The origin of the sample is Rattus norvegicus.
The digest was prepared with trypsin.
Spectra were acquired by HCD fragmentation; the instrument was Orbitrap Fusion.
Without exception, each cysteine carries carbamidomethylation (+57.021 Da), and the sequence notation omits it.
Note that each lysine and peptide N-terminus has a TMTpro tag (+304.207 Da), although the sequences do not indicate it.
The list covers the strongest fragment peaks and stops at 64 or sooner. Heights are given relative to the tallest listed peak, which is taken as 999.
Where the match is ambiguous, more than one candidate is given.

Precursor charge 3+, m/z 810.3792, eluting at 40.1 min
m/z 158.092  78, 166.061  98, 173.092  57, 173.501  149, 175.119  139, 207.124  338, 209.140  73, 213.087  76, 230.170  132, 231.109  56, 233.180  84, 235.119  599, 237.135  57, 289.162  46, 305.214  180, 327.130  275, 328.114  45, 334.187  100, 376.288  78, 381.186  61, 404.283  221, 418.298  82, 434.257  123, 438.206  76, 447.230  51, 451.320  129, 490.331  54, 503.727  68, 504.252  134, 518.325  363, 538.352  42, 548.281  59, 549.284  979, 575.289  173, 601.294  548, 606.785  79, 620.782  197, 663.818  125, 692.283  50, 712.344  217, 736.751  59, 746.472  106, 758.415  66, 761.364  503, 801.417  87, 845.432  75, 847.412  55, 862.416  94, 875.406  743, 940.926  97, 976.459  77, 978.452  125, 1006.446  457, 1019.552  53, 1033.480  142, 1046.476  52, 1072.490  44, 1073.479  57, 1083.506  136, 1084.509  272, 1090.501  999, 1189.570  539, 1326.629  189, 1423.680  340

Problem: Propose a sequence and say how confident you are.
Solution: EDPDNMPHVGGNTWAGGTGGR [99%]

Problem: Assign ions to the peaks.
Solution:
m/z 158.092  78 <y1-NH3>, 166.061  98 <?>, 173.092  57 <?>, 173.501  149 <?>, 175.119  139 <y1>, 207.124  338 <internal PH-CO>, 209.140  73 <internal HV-CO>, 213.087  76 <internal DP>, 230.170  132 <?>, 231.109  56 <?>, 233.180  84 <?>, 235.119  599 <internal PH>, 237.135  57 <internal HV>, 289.162  46 <y3>, 305.214  180 <intact tag>, 327.130  275 <internal PDN>, 328.114  45 <internal DPD>, 334.187  100 <internal PHV>, 376.288  78 <?>, 381.186  61 <y8²⁺>, 404.283  221 <?>, 418.298  82 <?>, 434.257  123 <b1>, 438.206  76 <?>, 447.230  51 <y5>, 451.320  129 <?>, 490.331  54 <?>, 503.727  68 <?>, 504.252  134 <y6>, 518.325  363 <?>, 538.352  42 <?>, 548.281  59 <?>, 549.284  979 <b2>, 575.289  173 <y7>, 601.294  548 <?>, 606.785  79 <?>, 620.782  197 <b8²⁺>, 663.818  125 <y14²⁺>, 692.283  50 <internal PDNMPH>, 712.344  217 <y15²⁺>, 736.751  59 <?>, 746.472  106 <?>, 758.415  66 <?>, 761.364  503 <b4>, 801.417  87 <?>, 845.432  75 <?>, 847.412  55 <a5>, 862.416  94 <y9>, 875.406  743 <b5>, 940.926  97 <y19²⁺>, 976.459  77 <y10>, 978.452  125 <a6>, 1006.446  457 <b6>, 1019.552  53 <?>, 1033.480  142 <y11>, 1046.476  52 <?>, 1072.490  44 <y12-H2O>, 1073.479  57 <y12-NH3>, 1083.506  136 <?>, 1084.509  272 <?>, 1090.501  999 <y12>, 1189.570  539 <y13>, 1326.629  189 <y14>, 1423.680  340 <y15>

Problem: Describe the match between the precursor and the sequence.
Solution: Expected m/z 810.3790; deviation +0.3 ppm.

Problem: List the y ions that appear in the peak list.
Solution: y1, y3, y5, y6, y7, y8, y9, y10, y11, y12, y13, y14, y15 and y19.

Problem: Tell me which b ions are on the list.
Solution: b1, b2, b4, b5, b6 and b8.

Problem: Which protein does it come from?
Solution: von Willebrand factor A domain-containing protein 8 (Vwa8, A0A0G2K3W1), residues 1556 to 1576 (not unique: other genes encoding it, 1).